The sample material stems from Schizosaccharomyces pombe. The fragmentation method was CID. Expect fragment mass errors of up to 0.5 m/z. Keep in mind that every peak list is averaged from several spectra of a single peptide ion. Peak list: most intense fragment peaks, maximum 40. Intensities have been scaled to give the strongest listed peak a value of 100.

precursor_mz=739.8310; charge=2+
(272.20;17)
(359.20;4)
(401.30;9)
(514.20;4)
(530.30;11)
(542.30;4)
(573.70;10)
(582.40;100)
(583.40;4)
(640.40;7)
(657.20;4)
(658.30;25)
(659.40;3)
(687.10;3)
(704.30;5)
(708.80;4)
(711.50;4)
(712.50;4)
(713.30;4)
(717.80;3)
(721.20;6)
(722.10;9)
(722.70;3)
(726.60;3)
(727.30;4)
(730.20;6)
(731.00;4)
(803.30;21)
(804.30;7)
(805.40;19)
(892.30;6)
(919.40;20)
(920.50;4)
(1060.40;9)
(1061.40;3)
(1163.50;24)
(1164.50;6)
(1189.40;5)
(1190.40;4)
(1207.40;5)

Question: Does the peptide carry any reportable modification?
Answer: No, there is none to report.

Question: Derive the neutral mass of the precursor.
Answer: Mass (neutral) 1477.647 Da, computed as (m/z − 1.00728) × 2.

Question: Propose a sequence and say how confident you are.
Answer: EGEPFNFQEEPR (0.99)

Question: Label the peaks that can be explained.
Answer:
- y2, 272.20
- y3, 401.30
- y4, 530.30
- y5, 658.30
- y6, 805.40
- y7, 919.40
- y9, 1163.50
- y9^2, 582.40
- b10, 1207.40
- y5-18, 640.40
- b5-18, 542.30
- b6-17, 657.20
- b7-18, 803.30
- b9-18, 1060.40
- b10-18, 1189.40
- y5 iso1, 659.40
- y7 iso1, 920.50
- y9 iso1, 1164.50

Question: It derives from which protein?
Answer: DNA-directed RNA polymerase II subunit RPB3 (rpb3, P37382), residues 216 to 227.